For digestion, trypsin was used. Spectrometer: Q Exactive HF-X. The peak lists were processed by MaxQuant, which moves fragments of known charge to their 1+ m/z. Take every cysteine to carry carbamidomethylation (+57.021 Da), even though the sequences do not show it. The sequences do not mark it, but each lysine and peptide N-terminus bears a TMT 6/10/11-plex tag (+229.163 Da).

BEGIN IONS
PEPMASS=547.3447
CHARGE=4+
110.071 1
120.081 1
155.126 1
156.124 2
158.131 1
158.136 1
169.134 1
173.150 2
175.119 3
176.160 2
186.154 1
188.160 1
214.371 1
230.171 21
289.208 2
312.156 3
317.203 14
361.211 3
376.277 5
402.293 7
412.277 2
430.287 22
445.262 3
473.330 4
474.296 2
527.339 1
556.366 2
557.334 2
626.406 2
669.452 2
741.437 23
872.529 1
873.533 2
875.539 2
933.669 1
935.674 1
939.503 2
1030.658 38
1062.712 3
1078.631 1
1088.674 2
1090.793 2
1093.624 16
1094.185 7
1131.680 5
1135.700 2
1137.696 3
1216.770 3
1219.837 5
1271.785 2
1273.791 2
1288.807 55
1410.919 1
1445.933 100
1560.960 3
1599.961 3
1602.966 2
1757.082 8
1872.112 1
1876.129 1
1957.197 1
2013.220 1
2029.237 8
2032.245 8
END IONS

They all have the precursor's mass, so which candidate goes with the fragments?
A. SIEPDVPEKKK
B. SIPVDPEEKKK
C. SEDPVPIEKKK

SIPVDPEEKKK, labeled B.

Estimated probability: 99%
Peak identities:
m/z 230.171: cleaved tag
m/z 289.208: a1
m/z 312.156: int(PVD)
m/z 317.203: b1
m/z 376.277: y1
m/z 402.293: a2
m/z 412.277: b2-H2O
m/z 430.287: b2
m/z 527.339: b3
m/z 626.406: b4
m/z 741.437: b5
m/z 1090.793: y3
m/z 1219.837: y4
m/z 1445.933: y6
m/z 1560.960: y7
m/z 1757.082: y9